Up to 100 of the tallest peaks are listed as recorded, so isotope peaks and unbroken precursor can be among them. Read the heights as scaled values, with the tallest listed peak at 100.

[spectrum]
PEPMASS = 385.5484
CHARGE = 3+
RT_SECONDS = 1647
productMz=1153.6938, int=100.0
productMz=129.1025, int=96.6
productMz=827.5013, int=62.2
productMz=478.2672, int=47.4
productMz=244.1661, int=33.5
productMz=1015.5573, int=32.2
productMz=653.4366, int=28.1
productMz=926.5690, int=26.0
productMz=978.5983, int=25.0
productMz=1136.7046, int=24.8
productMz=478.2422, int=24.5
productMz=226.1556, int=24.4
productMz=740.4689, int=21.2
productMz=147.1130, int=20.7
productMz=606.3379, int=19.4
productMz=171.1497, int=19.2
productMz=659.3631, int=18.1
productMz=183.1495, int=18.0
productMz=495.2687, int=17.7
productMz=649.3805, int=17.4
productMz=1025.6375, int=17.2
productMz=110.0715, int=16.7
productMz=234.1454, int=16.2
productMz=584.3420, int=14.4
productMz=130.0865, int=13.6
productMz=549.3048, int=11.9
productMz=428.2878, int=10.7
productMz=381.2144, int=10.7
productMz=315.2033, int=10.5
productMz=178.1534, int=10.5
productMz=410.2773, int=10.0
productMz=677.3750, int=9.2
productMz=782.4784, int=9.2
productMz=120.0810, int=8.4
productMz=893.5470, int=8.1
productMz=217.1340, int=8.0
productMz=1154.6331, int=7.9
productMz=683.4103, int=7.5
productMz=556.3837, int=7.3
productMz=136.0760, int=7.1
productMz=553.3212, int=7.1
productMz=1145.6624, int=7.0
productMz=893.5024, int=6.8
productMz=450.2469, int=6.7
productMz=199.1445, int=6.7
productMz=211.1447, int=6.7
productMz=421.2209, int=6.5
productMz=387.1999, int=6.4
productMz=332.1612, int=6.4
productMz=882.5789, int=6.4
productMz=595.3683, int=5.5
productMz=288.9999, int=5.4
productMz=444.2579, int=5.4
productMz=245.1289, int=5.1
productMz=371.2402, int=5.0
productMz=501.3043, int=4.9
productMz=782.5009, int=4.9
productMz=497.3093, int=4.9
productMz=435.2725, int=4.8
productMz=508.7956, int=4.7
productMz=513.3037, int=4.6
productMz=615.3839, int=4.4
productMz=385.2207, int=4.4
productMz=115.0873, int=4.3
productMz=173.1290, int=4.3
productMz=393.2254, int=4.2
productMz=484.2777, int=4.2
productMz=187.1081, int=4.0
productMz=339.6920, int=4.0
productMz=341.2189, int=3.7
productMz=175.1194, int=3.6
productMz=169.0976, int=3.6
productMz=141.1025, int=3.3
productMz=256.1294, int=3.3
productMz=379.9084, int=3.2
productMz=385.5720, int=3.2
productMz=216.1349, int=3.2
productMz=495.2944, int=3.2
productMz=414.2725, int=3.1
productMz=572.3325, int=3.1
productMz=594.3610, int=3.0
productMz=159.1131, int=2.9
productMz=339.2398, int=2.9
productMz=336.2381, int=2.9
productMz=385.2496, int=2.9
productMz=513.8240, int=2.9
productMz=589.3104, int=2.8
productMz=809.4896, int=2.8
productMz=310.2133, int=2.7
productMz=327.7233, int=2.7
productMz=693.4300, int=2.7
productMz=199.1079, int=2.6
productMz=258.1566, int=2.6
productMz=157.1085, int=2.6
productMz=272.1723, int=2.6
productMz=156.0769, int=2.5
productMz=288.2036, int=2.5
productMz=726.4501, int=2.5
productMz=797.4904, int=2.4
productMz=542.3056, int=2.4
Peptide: RTYGKAPFSK, confident, 99%
Chemical formula: C53H83N15O14
Monoisotopic mass: 1153.6244 Da
Error: -0.9 ppm
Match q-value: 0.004
From protein: Bromodomain and WD repeat-containing protein 1 (BRWD1, Q9NSI6)
Position in protein: 2102-2111
Organism: Homo sapiens
Precursor neutral mass: 1153.623 Da
Order taken from the database: R1-T2
Assignments: y1-H2O = 129.1025; y4 = 478.2672; b4 = 478.2422; y1 = 147.1130; b5 = 606.3379; b6-H2O = 659.3631; a6 = 649.3805; y2 = 234.1454; y1-NH3 = 130.0865; y5 = 549.3048; y3 = 381.2144; b6 = 677.3750; imm(F) = 120.0810; precursor = 1154.6331; imm(Y) = 136.0760; a4 = 450.2469; b3 = 421.2209; internal-PFS = 332.1612; a3 = 393.2254; y2-H2O = 216.1349; b5-NH3 = 589.3104; b2 = 258.1566
Another precursor seems to contribute: KVVSSPKLAPK/3 at m/z 385.25, with y2 = 244.1661; y3 = 315.2033; b4 = 414.2725; y4 = 428.2878; b5 = 501.3043; y5 = 556.3837; y6 = 653.4366; b7 = 726.4501; y7 = 740.4689; y8 = 827.5013; y9 = 926.5690; y10 = 1025.6375

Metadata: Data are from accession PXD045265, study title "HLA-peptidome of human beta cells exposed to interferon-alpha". Derived from Homo sapiens. The sample: strain: ECN90 beta-cell line; material: pancreatic beta cells; treatment: interferon-alpha; fraction: even HPLC fractions pool. Enzyme field: none; sample not digested. Instrument | Q Exactive HF.